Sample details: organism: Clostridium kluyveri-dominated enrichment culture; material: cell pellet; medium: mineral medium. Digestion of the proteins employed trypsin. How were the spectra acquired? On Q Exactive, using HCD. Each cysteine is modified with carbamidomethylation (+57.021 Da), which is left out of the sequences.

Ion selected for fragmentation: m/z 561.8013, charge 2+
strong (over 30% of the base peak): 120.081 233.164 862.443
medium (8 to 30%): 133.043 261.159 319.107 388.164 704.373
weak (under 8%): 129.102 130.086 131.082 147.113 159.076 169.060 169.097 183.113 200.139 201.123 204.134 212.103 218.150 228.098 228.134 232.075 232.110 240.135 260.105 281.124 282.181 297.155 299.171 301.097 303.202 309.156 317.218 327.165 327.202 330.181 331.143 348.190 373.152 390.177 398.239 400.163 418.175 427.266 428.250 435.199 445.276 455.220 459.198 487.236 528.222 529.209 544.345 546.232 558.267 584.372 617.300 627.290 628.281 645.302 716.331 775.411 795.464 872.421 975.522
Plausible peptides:
#1 FISACVQVAK (confidence 99%)
PTMs: only the fixed ones | Formula: C50H83N13O14S | Calculated monoisotopic mass: 1121.5903 Da | Mass error: -2.0 ppm | Neutral mass: 1121.588 Da
Matched peaks: 120.08 is immonium F; 129.10 is y1-H2O; 130.09 is y1-NH3; 131.08 is int SA-CO; 133.04 is immonium C(cam); 147.11 is y1; 159.08 is int SA; 200.14 is y2-H2O; 201.12 is y2-NH3; 218.15 is y2; 228.13 is int VQ; 232.08 is int AC; 232.11 is int CV-CO; 233.16 is a2; 260.11 is int CV; 261.16 is b2; 299.17 is int QVA; 301.10 is int SAC-H2O; 317.22 is y3; 319.11 is int SAC; 327.20 is int VQV; 330.18 is b3-H2O; 331.14 is int ACV; 348.19 is b3; 388.16 is int CVQ; 398.24 is int VQVA; 418.18 is int SACV; 427.27 is y4-H2O; 428.25 is y4-NH3; 445.28 is y4; 459.20 is int ACVQ; 487.24 is int CVQV; 544.35 is y5; 704.37 is y6; 775.41 is y7; 862.44 is y8; 975.52 is y9